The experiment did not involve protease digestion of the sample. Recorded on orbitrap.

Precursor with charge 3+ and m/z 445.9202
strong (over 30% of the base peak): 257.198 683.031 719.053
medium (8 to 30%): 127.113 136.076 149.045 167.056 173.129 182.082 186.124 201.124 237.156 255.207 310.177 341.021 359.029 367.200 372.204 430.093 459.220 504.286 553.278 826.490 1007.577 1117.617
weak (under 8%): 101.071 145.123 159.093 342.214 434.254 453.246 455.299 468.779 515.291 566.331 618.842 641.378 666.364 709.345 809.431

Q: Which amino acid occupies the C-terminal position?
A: Residue: tyrosine (Y).

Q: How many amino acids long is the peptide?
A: Residue count: 12.

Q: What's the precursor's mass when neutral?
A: A neutral mass of 1334.739 Da follows from (m/z − 1.00728) × 3.

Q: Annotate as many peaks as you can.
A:
182.082,y1
310.177,y2
367.200,y3
553.278,y4
666.364,y5
1007.577,y9
504.286,y9 2+
618.842,y11 2+
201.124,b2
173.129,a2
342.214,int. GGKV
372.204,int. WGK
101.071,imm(Q)
136.076,imm(Y)
159.093,imm(W)

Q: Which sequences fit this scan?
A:
1) VTQGGKVIWGKY, 0.99

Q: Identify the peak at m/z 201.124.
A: You are looking at b2 at m/z 201.124, which corresponds to the first 2 residues (VT), charge 1+.

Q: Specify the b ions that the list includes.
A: b2.